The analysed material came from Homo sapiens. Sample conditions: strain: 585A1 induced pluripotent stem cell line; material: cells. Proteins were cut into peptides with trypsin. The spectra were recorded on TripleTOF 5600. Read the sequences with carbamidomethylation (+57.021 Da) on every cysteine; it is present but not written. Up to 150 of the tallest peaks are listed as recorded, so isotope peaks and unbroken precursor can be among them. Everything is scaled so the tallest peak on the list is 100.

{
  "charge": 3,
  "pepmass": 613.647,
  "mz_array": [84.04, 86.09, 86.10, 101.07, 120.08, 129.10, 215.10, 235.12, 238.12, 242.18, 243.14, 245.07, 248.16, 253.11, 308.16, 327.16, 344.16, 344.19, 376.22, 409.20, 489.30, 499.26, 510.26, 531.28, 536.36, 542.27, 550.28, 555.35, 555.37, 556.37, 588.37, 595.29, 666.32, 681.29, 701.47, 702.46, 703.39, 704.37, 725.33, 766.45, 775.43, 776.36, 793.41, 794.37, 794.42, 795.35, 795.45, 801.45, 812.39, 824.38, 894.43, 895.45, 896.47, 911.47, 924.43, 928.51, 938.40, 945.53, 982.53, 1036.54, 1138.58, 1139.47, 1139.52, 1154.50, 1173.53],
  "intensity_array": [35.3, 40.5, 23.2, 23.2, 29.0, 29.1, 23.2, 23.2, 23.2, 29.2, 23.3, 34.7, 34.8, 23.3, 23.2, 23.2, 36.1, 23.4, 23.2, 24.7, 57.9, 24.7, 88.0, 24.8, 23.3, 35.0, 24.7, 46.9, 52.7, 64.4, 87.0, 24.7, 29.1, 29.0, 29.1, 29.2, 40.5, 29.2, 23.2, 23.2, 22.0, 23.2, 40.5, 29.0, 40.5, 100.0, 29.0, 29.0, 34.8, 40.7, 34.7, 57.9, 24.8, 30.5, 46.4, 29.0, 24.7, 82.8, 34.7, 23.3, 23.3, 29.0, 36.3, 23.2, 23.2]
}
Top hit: APPVDDAEVDELVLQTK
Confidence: 99%
Explained intensity: 23%
Protein: Tyrosine-protein kinase BAZ1B (BAZ1B, Q9UIG0)
Organism: Homo sapiens
Neutral mass: 1837.919 Da
Residues whose order the peaks leave open: A1-A7, D10-E11, T16-K17
Fragment assignments: 248.16 (y2) | 376.22 (y3) | 489.30 (y4) | 588.37 (y5) | 666.32 (b7) | 701.47 (y6) | 795.35 (b8) | 894.43 (b9) | 928.51 (y8-17) | 945.53 (y8)